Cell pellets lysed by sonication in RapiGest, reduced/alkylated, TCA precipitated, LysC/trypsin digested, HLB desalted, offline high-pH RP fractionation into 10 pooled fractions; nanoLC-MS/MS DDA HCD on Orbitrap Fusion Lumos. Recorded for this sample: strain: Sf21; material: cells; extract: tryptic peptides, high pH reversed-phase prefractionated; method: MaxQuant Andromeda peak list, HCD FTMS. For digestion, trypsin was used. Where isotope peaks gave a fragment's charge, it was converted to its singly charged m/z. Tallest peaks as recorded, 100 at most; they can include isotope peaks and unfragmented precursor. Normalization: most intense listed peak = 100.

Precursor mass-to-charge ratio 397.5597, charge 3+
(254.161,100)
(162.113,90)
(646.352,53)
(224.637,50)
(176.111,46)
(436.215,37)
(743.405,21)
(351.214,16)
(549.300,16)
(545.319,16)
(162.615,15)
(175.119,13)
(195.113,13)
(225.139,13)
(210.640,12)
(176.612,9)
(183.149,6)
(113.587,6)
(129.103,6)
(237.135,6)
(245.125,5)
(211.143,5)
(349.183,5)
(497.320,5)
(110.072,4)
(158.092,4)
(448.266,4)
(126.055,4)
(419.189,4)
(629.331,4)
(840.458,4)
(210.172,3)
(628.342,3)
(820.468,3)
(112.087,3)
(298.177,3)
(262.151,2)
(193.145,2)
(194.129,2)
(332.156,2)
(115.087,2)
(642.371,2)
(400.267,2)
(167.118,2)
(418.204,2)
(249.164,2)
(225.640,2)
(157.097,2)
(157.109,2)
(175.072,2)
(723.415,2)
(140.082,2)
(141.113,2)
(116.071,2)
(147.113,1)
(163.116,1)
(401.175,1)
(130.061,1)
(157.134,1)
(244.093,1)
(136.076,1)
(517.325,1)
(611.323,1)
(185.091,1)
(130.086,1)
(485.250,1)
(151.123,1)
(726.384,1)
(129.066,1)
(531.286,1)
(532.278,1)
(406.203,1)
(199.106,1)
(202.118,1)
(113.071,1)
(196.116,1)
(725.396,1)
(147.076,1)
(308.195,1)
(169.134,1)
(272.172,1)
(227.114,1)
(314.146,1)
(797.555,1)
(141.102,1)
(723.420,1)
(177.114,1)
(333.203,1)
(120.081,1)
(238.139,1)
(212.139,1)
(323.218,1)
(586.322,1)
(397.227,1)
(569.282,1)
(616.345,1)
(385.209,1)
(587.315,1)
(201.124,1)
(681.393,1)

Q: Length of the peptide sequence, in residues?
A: Its length is 11 residues.

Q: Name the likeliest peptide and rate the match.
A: RPPPPPISSSR - 0.99

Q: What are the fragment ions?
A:
mz,ion
254.161,b2
646.352,y6
224.637,b4^2
176.111,b3^2
436.215,y4
743.405,y7
351.214,b3
549.300,y5
545.319,b5
175.119,y1
195.113,int(PP)
225.139,b4^2 iso1
176.612,b3^2 iso1
183.149,int(PI-CO)
237.135,b2-NH3
245.125,y2-NH3
211.143,int(PI)
349.183,y3
158.092,y1-NH3
448.266,b4
419.189,y4-NH3
629.331,y6-NH3
840.458,y8
628.342,y6-H2O
112.087,immonium R-NH3
298.177,int(PIS)
262.151,y2
332.156,y3-NH3
642.371,b6
167.118,int(PP-CO)
418.204,y4-H2O
225.640,b4^2 iso2
157.109,y1-H2O
175.072,int(SS)
517.325,a5
726.384,y7-NH3
531.286,y5-H2O
532.278,y5-NH3
196.116,int(PP) iso1
725.396,y7-H2O
147.076,int(SS-CO)
308.195,int(PPI)
177.114,b3^2 iso2
333.203,b3-H2O
238.139,b2-NH3 iso1
323.218,a3
385.209,int(PISS)
201.124,int(IS)

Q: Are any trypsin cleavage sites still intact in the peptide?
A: The peptide contains none.

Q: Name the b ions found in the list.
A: b2, b3, b4, b5 and b6.

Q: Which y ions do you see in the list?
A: y1, y2, y3, y4, y5, y6, y7 and y8.